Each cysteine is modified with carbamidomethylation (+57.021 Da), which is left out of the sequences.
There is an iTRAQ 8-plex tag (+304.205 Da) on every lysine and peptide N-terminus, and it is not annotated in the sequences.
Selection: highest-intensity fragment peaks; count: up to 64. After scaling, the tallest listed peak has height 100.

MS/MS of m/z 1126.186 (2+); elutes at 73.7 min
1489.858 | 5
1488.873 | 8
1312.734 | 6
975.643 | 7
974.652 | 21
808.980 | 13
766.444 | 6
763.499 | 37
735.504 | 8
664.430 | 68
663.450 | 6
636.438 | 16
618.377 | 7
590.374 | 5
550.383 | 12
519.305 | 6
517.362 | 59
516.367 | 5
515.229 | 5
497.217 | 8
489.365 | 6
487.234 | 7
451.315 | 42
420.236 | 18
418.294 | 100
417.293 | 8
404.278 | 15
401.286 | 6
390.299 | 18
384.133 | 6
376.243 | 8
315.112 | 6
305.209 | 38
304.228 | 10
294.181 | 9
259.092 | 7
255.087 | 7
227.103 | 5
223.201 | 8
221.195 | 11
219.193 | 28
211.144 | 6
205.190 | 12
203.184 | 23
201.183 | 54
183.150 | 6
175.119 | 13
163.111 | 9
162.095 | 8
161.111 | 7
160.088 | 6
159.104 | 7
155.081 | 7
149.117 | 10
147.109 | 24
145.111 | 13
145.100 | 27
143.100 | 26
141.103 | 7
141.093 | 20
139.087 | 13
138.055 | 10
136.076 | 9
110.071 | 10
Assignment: IVFVPGCSIPLTIVK (very high)
Modified residues: only the fixed ones
Molecular formula: C92[13C]14H179N23[15N]2O25S
Share of listed intensity explained: 45%
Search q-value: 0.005
From protein: Arginine--tRNA ligase, cytoplasmic (RARS1, P54136)
Precursor neutral mass: 2250.357 Da
Residues whose order the peaks leave open: P5-I9, P10-I13
Fragment annotation: 451.315 [y1], 550.383 [y2], 974.652 [y6], 1488.873 [y11], 418.294 [b1], 517.362 [b2], 664.430 [b3], 763.499 [b4], 390.299 [a1], 489.365 [a2], 636.438 [a3], 735.504 [a4], 315.112 [internal-PGC], 515.229 [internal-PGCSI], 305.209 [intact tag]

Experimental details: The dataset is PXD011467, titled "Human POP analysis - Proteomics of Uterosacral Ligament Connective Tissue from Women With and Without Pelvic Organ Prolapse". The biological source of the sample is Homo sapiens. Protein cleavage by trypsin. Instrument for these spectra: Q Exactive.